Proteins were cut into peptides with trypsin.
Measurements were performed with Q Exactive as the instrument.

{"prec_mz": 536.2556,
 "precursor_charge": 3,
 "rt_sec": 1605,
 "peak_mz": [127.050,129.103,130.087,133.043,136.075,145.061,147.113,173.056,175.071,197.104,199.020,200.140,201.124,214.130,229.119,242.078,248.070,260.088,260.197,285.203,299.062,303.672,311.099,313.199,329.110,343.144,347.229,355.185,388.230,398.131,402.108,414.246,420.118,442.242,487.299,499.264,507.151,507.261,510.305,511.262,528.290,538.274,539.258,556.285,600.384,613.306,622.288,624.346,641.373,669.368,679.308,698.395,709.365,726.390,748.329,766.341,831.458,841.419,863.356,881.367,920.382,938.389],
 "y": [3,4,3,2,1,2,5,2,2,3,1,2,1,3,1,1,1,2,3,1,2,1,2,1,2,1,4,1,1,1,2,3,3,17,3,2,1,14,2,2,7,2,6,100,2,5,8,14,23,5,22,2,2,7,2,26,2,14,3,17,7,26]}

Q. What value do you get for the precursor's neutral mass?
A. 1605.745 Da, from (m/z − 1.00728) × 3.

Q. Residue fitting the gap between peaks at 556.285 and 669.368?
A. The distance between the peaks is 113.083, which fits the residue mass of leucine or isoleucine (L/I), 113.084.

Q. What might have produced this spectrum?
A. GRVENIGDSGDC[+57.0215]SIK 0.99

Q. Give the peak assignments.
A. 147.113: y1, 260.197: y2, 347.229: y3, 507.261: y4, 622.288: y5, 679.308: y6, 766.341: y7, 881.367: y8, 938.389: y9, 214.130: b2, 313.199: b3, 442.242: b4, 556.285: b5, 669.368: b6, 726.390: b7, 841.419: b8, 129.103: y1-H2O, 130.087: y1-NH3, 748.329: y7-H2O, 863.356: y8-H2O, 920.382: y9-H2O, 197.104: b2-NH3, 538.274: b5-H2O, 539.258: b5-NH3, 709.365: b7-NH3, 355.185: b7-NH3++, 285.203: a3, 414.246: a4, 528.290: a5, 641.373: a6, 698.395: a7, 127.050: internal-SG-H2O, 145.061: internal-SG, 173.056: internal-GD, 201.124: internal-SI, 229.119: internal-VE, 242.078: internal-GDS-H2O, 248.070: internal-C[+57.0215]S, 260.088: internal-GDS, 420.118: internal-SGDC[+57.0215], 499.264: internal-RVEN, 133.043: immonium C(cam)

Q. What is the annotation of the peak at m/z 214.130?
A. The signal at m/z 214.130 corresponds to b2, namely the first 2 residues (GR), charge 1+.

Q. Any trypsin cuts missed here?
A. Count: 1. Location: after R2.

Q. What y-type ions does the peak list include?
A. y1, y2, y3, y4, y5, y6, y7, y8 and y9.

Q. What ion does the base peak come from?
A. The ion at m/z 556.285 is b5, corresponding to the first 5 residues (GRVEN), charge 1+.